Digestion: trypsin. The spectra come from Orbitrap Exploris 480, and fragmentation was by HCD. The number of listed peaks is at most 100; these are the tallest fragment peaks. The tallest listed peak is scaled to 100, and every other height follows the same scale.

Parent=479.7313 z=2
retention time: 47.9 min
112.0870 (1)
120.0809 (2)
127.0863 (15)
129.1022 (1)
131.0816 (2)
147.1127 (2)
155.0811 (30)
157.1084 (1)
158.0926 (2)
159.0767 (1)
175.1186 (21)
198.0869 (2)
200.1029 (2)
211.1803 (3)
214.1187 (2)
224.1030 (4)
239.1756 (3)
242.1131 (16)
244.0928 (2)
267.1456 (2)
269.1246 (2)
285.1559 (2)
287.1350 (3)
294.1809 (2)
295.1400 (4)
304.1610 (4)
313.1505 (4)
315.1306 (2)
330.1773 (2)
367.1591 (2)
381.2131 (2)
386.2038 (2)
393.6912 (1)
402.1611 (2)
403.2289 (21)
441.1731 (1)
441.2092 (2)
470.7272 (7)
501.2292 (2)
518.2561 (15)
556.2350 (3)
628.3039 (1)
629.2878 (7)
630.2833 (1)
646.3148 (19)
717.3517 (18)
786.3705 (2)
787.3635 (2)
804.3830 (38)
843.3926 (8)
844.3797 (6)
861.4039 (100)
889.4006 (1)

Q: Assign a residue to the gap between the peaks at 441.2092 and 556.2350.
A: A residue mass of 115.0269, that of aspartate (D), matches the observed gap of 115.0258.

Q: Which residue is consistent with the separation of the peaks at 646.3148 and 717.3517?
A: The gap is 71.0369, which matches alanine (A), residue mass 71.0371.

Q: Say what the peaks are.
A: 175.1186 [y1 +R], 304.1610 [y2 +E], 403.2289 [y3 +V], 518.2561 [y4 +D], 646.3148 [y5 +Q], 717.3517 [y6 +A], 804.3830 [y7 +S], 861.4039 [y8 +G], 155.0811 [b2 +PG], 242.1131 [b3 +S], 313.1505 [b4 +A], 441.2092 [b5 +Q], 556.2350 [b6 +D], 157.1084 [y1-H2O], 158.0926 [y1-NH3], 287.1350 [y2-NH3], 386.2038 [y3-NH3], 501.2292 [y4-NH3], 628.3039 [y5-H2O], 629.2878 [y5-NH3], 786.3705 [y7-H2O], 787.3635 [y7-NH3], 393.6912 [y7-H2O²⁺], 843.3926 [y8-H2O], 844.3797 [y8-NH3], 224.1030 [b3-H2O], 295.1400 [b4-H2O], 127.0863 [a2], 214.1187 [a3], 285.1559 [a4], 470.7272 [parent-H2O²⁺], 131.0816 [internal-SA-CO], 159.0767 [internal-SA], 200.1029 [internal-AQ], 244.0928 [internal-QD], 315.1306 [internal-AQD], 402.1611 [internal-SAQD], 112.0870 [R-NH3 immonium]

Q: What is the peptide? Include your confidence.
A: PGSAQDVER, secure

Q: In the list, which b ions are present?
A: b2, b3, b4, b5 and b6.

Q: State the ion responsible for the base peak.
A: The ion at m/z 861.4039 is y8, corresponding to the last 8 residues (GSAQDVER), charge 1+.

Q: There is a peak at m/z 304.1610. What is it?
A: The ion observed at m/z 304.1610 is y2. It represents the last 2 residues (ER), charge 1+.